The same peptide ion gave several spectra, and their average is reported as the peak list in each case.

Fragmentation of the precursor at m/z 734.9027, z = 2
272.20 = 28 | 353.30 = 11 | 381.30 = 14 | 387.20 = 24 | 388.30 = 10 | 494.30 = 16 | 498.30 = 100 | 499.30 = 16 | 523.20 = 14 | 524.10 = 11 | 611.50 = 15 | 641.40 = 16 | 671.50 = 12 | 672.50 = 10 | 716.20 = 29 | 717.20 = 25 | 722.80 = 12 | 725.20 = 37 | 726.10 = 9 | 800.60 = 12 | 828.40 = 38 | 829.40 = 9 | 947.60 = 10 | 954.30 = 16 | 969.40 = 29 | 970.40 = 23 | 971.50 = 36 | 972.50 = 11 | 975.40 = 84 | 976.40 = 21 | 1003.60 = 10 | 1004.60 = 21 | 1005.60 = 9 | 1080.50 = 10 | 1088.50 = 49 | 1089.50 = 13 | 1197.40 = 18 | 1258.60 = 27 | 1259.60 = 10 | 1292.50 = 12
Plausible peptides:
#1 PIGLLFCNLPEPR 99%
Molecular formula: C68H109N17O17S
Bonds covered: 6 of 12
Protein: Serotransferrin (Tf, P12346)
Location: 150-162
Protein's organism: Rattus norvegicus
Order not shown by the fragments: P1-I2, G3-L4, C7-L9, P10-E11, P12-R13
Fragment assignments: y2 272.20, a4 353.30, b4 381.30, b5 494.30, y4 498.30, y4 isotope 499.30, b6 641.40, y7 828.40, y7 isotope 829.40, b9 971.50, b9 isotope 972.50, y8 975.40, y8 isotope 976.40, y9 1088.50, y9 isotope 1089.50, y11 1258.60, y11 isotope 1259.60

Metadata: Sample organism: Rattus norvegicus. Peptide fragmentation: CID. MS2 resolution: low (0.5 m/z tolerance).